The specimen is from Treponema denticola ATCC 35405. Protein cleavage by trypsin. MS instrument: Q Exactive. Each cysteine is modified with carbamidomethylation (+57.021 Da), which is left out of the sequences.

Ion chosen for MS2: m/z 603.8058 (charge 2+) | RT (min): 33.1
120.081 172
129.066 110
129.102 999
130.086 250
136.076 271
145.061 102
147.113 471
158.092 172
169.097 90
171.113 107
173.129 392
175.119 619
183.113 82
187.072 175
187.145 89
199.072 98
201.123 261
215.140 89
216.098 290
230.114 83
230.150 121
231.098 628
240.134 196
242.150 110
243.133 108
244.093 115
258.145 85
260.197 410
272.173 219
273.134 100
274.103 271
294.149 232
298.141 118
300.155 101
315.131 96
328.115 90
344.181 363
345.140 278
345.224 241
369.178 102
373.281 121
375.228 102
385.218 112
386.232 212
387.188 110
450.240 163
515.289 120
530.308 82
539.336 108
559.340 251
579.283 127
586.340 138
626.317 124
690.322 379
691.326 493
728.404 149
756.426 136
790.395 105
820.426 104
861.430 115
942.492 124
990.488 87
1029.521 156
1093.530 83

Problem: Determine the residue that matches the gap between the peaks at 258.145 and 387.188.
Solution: The residue mass of glutamate (E) is 129.043, which matches the gap of 129.043.

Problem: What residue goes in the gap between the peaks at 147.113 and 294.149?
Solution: The interval measures 147.036 and matches methionine (M) with oxidation, residue mass 147.035.

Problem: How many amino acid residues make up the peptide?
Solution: Length: 11 residues.

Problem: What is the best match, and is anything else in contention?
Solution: ISGELQEGVM[Oxidation]K
Conf.: almost certain, 99%

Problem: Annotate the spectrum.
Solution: 129.102: y1-H2O | 130.086: y1-NH3 | 147.113: y1 | 173.129: a2 | 183.113: b2-H2O | 201.123: b2 | 230.150: a3 | 240.134: b3-H2O | 258.145: b3 | 274.103: int SGE | 294.149: y2 | 300.155: int GEL | 315.131: int QEG | 369.178: b4-H2O | 387.188: b4 | 450.240: y4 | 579.283: y5 | 690.322: y6-NH3 | 756.426: y7-CH4SO | 820.426: y7 | 942.492: y9-CH4SO | 1029.521: y10-CH4SO | 1093.530: y10

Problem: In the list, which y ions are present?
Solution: y1, y2, y4, y5, y7 and y10.

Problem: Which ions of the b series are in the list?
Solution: b2, b3 and b4.